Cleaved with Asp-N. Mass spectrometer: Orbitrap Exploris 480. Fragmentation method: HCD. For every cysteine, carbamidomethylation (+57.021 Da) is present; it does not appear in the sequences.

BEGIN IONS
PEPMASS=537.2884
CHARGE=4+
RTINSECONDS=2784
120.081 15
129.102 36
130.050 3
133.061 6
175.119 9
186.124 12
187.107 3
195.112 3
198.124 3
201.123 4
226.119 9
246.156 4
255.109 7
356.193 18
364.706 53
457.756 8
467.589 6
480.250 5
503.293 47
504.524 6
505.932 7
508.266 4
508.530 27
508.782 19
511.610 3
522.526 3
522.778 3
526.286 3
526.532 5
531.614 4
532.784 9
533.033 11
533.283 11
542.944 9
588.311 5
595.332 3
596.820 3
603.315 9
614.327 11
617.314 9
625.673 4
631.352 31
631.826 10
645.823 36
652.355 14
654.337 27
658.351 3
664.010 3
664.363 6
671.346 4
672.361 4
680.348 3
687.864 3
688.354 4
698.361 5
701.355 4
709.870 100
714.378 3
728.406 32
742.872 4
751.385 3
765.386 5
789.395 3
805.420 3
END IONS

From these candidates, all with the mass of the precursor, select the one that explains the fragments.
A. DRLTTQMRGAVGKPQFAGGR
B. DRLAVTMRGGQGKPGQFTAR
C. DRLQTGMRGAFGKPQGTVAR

Answer: C

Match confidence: 99%
Explained peaks:
mz,ion
120.081,imm. F
175.119,y1
186.124,int. GK
198.124,int. PQ-CO
201.123,int. TV
226.119,int. PQ
246.156,y2
255.109,b2-NH3
356.193,y7-NH3(2+)
364.706,y7(2+)
503.293,y5
505.932,b14(3+)
508.530,y19(4+)
508.782,y19(4+) isotope
511.610,y15(3+)
532.784,precursor-H2O(4+)
533.033,precursor-NH3(4+)
533.283,precursor-NH3(4+) isotope
614.327,b5
617.314,b11(2+)
625.673,y18(3+)
631.352,y6
645.823,b12(2+)
664.363,y13-NH3(2+)
671.346,b6
701.355,b13-NH3(2+)
709.870,b13(2+)
728.406,y7